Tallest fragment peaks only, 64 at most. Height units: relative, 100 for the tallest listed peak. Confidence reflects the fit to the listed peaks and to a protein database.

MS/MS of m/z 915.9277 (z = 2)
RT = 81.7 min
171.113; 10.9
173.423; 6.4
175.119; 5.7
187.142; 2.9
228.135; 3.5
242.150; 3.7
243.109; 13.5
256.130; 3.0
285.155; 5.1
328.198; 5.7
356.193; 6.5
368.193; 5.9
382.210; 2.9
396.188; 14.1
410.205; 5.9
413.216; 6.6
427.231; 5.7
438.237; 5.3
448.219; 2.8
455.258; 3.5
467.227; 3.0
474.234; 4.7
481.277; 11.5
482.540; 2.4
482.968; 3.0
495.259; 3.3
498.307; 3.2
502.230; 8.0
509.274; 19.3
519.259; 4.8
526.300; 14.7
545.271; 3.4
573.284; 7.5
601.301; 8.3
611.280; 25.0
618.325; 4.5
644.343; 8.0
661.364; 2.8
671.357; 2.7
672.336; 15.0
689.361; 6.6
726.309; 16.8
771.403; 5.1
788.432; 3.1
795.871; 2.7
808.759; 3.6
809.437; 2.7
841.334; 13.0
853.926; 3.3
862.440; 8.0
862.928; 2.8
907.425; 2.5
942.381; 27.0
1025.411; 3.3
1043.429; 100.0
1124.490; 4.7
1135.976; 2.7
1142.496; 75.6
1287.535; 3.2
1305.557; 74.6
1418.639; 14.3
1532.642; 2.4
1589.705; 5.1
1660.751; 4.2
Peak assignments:
175.119 → y1 +R
467.227 → y3 +YE
611.280 → y5 +GS
726.309 → y6 +D
841.334 → y7 +D
942.381 → y8 +T
1043.429 → y9 +T
1142.496 → y10 +V
1305.557 → y11 +Y
1418.639 → y12 +L
1589.705 → y14 +GN
1660.751 → y15 +A
171.113 → b2 +AV
242.150 → b3 +A
413.216 → b5 +GN
526.300 → b6 +L
689.361 → b7 +Y
788.432 → b8 +V
1025.411 → y9-H2O
1124.490 → y10-H2O
396.188 → b5-NH3
509.274 → b6-NH3
671.357 → b7-H2O
672.336 → b7-NH3
771.403 → b8-NH3
498.307 → a6
661.364 → a7
907.425 → prec-NH3^2+
228.135 → internal NL
243.109 → internal AGN
285.155 → internal GNL
356.193 → internal AGNL
448.219 → internal GNLY
Potential peptides:
#1 AVAGNLYVTTDDGSYER: 99%
Modified residues: none | Chemical formula: C78H119N21O30 | Share of listed intensity explained: 78% | Protein's organism: [Clostridium] asparagiforme | Measured neutral mass: 1829.841 Da | Stretches of unproven order: A1-V2, G4-N5, G13-S14, Y15-E16

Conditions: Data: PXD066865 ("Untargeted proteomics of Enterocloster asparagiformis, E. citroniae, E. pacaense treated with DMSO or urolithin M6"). Digestion of the proteins employed trypsin. Instrument = Orbitrap Fusion.